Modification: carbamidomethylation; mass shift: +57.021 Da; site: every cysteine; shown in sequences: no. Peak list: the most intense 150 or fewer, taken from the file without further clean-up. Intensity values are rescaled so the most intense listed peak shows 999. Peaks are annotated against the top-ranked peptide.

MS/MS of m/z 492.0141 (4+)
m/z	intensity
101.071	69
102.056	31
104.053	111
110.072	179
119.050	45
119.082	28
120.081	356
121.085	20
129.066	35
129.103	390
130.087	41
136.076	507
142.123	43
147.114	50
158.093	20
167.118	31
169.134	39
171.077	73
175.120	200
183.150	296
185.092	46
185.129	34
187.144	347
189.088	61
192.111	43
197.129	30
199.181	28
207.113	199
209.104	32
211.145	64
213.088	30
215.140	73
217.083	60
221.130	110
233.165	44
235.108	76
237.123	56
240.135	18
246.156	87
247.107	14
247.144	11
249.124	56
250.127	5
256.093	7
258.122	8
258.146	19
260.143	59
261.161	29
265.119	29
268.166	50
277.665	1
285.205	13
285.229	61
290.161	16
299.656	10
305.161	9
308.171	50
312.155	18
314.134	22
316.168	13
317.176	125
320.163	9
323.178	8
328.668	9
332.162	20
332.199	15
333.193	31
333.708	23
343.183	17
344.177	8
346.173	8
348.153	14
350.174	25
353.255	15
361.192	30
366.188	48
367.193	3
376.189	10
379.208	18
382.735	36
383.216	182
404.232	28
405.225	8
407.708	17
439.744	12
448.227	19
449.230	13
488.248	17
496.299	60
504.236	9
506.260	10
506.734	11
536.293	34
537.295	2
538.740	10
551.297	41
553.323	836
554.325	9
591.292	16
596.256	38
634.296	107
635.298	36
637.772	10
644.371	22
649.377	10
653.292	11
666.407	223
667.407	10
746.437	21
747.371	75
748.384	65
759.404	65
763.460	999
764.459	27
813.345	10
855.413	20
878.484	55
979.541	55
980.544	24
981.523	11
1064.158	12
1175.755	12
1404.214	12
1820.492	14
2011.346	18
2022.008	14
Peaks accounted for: 175.120 y1 +R | 246.156 y2 +A | 383.216 y3 +H | 192.111 y3²⁺ | 496.299 y4 +I | 553.323 y5 +G | 666.407 y6 +I | 333.708 y6²⁺ | 763.460 y7 +P | 878.484 y8 +D | 439.744 y8²⁺ | 979.541 y9 +T | 260.143 b2 +MK | 361.192 b3 +T | 305.161 b5²⁺ +FT | 158.093 y1-NH3 | 366.188 y3-NH3 | 536.293 y5-NH3 | 649.377 y6-NH3 | 746.437 y7-NH3 | 343.183 b3-H2O | 591.292 b5-H2O | 855.413 b7-H2O | 333.193 a3 | 183.150 PI-CO internal | 185.092 DP-CO internal | 187.144 TI-CO internal | 189.088 TD-CO internal | 197.129 TI-H2O internal | 209.104 HA internal | 211.145 PI internal | 213.088 DP internal | 215.140 TI internal | 217.083 TD internal | 221.130 TF-CO internal | 237.123 TY-CO internal | 247.107 TY-H2O internal | 249.124 TF internal | 265.119 TY internal | 268.166 PIG internal | 308.171 GIH internal | 314.134 TDP internal | 332.162 TFT-H2O internal | 350.174 TFT internal | 379.208 GIHA internal | 104.053 immonium M | 110.072 immonium H | 120.081 immonium F | 136.076 immonium Y | 121.085 immonium F M+1 | 250.127 TF internal M+1 | 367.193 y3-NH3 M+1 | 537.295 y5-NH3 M+1 | 554.325 y5 M+1 | 667.407 y6 M+1 | 764.459 y7 M+1 | 980.544 y9 M+1
Possible peptides:
1. MKTFTYTITDPIGIHAR, confident, 99%
Modifications: none
Elemental formula: C89H141N23O25S
Calculated monoisotopic mass: 1964.0190 Da
Intensity explained: 70%
Bond coverage: 12 of 16
Measured neutral mass: 1964.027 Da

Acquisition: Conditions of this sample: material: cell pellet. The peptides result from digestion with trypsin. These spectra were measured on Q Exactive.